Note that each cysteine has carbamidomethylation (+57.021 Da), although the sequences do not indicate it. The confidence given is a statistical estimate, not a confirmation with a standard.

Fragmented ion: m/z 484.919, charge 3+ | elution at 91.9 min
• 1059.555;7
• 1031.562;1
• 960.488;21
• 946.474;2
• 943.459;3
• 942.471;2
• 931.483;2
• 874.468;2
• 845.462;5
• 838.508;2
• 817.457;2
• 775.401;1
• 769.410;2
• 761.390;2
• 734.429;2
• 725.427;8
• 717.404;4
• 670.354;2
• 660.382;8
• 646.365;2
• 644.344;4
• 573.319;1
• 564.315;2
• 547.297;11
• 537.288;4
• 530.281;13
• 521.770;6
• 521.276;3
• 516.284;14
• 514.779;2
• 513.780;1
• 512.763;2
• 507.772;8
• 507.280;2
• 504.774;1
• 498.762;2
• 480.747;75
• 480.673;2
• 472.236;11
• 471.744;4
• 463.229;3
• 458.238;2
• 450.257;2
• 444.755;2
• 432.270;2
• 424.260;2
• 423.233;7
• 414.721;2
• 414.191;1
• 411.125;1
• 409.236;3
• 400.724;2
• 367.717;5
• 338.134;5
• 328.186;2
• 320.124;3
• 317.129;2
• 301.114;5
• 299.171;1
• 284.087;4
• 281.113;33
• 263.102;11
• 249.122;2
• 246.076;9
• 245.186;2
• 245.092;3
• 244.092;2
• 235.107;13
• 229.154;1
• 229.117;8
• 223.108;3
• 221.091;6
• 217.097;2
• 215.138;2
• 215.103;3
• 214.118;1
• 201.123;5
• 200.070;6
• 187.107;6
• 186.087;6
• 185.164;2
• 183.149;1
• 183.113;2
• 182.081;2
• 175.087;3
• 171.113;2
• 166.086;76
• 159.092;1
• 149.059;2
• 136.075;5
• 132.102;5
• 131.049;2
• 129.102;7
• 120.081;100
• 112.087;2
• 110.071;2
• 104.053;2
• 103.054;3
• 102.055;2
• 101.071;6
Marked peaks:
ion	m/z
imm F	120.081
y1	166.086
b8(2+)	480.747
y2	281.113
b8	960.488
b9(2+)	530.281
b4	547.297
b8-NH3(2+)	472.236
y2-H2O	263.102
b5	660.382
int. DL	229.117
b9	1059.555
b7(2+)	423.233
int. DV-CO	187.107
int. GQ	186.087
b9-NH3(2+)	521.770
imm Q	101.071
b7	845.462
int. DL-CO	201.123
int. GQD	301.114
b6	717.404
b8-H2O(2+)	471.744
int. DV	215.103
b8-NH3	943.459
b9-H2O(2+)	521.276
int. LG	171.113
int. QD	244.092
b7-NH3(2+)	414.721
b3	432.270
imm R-NH3	112.087
b8-H2O	942.471
int. DVI	328.186
a9	1031.562
int. LGQ	299.171
Ranked matches:
1) RKFDLGQDVIDF [0.99]
Elemental formula: C66H101N17O20
Theoretical neutral mass: 1451.7409 Da
Matched intensity: 69%
Residues whose order the peaks leave open: R1-F3

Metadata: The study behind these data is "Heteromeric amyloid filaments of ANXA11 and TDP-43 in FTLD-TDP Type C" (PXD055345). Sampled organism(s): Homo sapiens. Conditions of this sample: material: prefrontal cortex, sarkosyl-insoluble filament extract; clinical group: FTLD-TDP type C; extract: sarkosyl-insoluble, chymotrypsin digest; fraction: 4. Digestion of the proteins employed chymotrypsin. Measured on Q Exactive Plus (HCD).